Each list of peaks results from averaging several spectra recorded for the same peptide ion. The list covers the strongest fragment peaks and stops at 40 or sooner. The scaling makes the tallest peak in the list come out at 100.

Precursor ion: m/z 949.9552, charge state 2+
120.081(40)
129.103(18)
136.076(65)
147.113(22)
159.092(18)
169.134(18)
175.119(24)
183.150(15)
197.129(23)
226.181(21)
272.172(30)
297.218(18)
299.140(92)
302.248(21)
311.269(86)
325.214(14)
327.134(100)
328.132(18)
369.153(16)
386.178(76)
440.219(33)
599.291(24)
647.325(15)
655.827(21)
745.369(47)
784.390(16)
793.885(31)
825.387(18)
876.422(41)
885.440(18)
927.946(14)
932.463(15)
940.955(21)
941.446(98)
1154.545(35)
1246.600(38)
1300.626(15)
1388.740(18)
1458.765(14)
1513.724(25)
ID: RNDVNPEITDRFEFF (confidence 90%)
Modified residues: none | Formula: C85H123N23O27 | Theoretical neutral mass: 1897.8959 Da | Explained intensity: 39% | Cleavages seen: 6 of 14 | Order taken from the database: R1-D3, V4-N5, P6-E7, I8-D10, F12-E13
Peak labels: 745.369 y5; 1300.626 y10; 1513.724 y12 +VN; 386.178 b3 +RND; 599.291 b5 +VN; 825.387 b7 +PE; 1154.545 b10 +ITD; 655.827 b11 2+ +R; 793.885 b13 2+ +FE; 369.153 b3-NH3; 940.955 prec-H2O 2+; 941.446 prec-NH3 2+; 440.219 int VNPE; 120.081 Imm-F

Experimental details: The sample originates from Escherichia coli. Fragmentation: HCD.